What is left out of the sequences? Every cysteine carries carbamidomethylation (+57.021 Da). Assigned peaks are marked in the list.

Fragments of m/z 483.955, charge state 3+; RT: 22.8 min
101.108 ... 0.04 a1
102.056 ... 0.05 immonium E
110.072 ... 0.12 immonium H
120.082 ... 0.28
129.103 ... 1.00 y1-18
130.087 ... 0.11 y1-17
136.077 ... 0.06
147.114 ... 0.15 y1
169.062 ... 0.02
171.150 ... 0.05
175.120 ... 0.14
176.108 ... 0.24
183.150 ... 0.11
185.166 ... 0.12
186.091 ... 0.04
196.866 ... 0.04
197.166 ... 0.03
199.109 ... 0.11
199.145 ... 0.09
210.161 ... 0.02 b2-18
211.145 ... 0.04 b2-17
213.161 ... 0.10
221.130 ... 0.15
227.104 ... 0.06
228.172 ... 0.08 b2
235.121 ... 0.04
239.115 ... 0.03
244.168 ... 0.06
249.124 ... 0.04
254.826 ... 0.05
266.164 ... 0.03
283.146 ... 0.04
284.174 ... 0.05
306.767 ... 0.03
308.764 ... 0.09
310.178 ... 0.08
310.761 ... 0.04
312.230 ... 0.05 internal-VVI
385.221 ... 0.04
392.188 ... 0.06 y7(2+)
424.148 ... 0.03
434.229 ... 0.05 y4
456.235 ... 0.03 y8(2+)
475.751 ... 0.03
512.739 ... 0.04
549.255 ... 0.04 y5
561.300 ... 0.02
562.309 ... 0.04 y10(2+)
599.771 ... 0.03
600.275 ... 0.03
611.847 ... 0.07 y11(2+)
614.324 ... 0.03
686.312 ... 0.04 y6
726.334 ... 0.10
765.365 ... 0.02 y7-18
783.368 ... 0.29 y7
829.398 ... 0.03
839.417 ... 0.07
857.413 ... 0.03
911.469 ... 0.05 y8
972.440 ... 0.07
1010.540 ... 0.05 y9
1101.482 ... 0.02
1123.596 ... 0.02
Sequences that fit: {"KVVIVKPHDEGTK": "confident"}
Monoisotopic mass: 1448.8351 Da
Matched intensity: 46%
Cleavages seen: 9 of 12
Protein's organism: Candida albicans
Neutral mass: 1448.843 Da
Order not shown by the fragments: K1-V2, E10-T12

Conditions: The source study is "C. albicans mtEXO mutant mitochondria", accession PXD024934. Sample from Candida albicans. Experimental condition: material: isolated mitochondria; extract: FASP trypsin digest. The protease here was trypsin. Peptides were fragmented with HCD and the spectra were recorded on LTQ Orbitrap Elite.